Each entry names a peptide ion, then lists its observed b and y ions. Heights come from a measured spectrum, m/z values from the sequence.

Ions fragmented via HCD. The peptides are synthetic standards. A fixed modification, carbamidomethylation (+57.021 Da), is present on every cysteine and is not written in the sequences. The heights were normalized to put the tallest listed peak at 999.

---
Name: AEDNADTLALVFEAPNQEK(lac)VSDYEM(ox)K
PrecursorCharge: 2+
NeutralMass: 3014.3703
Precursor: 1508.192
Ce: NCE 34
ions:
  - [294.15, 468, "y2"]
  - [586.25, 617, "y4"]
  - [788.31, 928, "y6"]
  - [830.35, 798, "b8"]
  - [887.38, 676, "y7"]
  - [901.39, 796, "b9"]
  - [1555.69, 999, "y12"]

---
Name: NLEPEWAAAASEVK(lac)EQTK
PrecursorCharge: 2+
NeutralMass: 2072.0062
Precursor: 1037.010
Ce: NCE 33
ions:
  - [147.11, 65, "y1"]
  - [228.13, 999, "b2"]
  - [248.16, 131, "y2"]
  - [357.18, 776, "b3"]
  - [376.22, 166, "y3"]
  - [454.23, 35, "b4"]
  - [505.26, 400, "y4"]
  - [705.38, 579, "y5"]
  - [769.35, 56, "b6"]
  - [804.45, 352, "y6"]
  - [840.39, 81, "b7"]
  - [911.43, 65, "b8"]
  - [933.49, 213, "y7"]
  - [1020.52, 726, "y8"]
  - [1091.56, 914, "y9"]
  - [1162.59, 791, "y10"]
  - [1233.63, 958, "y11"]
  - [1304.67, 755, "y12"]
  - [1490.75, 373, "y13"]
  - [1619.79, 67, "y14"]
  - [1716.84, 514, "y15"]

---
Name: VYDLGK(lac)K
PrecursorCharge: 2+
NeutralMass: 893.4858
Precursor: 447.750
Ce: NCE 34
ions:
  - [147.11, 138, "y1"]
  - [263.14, 101, "b2"]
  - [347.23, 304, "y2"]
  - [378.17, 113, "b3"]
  - [404.25, 521, "y3"]
  - [517.33, 591, "y4"]
  - [632.36, 999, "y5"]
  - [795.42, 564, "y6"]

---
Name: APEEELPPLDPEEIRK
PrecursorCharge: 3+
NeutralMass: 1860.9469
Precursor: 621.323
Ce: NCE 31
ions:
  - [147.11, 176, "y1"]
  - [169.10, 142, "b2"]
  - [273.17, 13, "y4²⁺"]
  - [298.14, 43, "b3"]
  - [303.21, 17, "y2"]
  - [337.70, 21, "y5²⁺"]
  - [386.22, 999, "y6²⁺"]
  - [416.30, 86, "y3"]
  - [427.18, 86, "b4"]
  - [443.74, 179, "y7²⁺"]
  - [545.34, 117, "y4"]
  - [548.80, 78, "y9²⁺"]
  - [556.22, 151, "b5"]
  - [597.33, 599, "y10²⁺"]
  - [653.87, 37, "y11²⁺"]
  - [669.31, 610, "b6"]
  - [674.38, 155, "y5"]
  - [718.39, 103, "y12²⁺"]
  - [766.36, 218, "b7"]
  - [771.44, 868, "y6"]
  - [782.91, 17, "y13²⁺"]
  - [886.46, 220, "y7"]
  - [976.50, 36, "b9"]
  - [999.55, 66, "y8"]
  - [1091.53, 42, "b10"]
  - [1096.60, 119, "y9"]
  - [1193.65, 61, "y10"]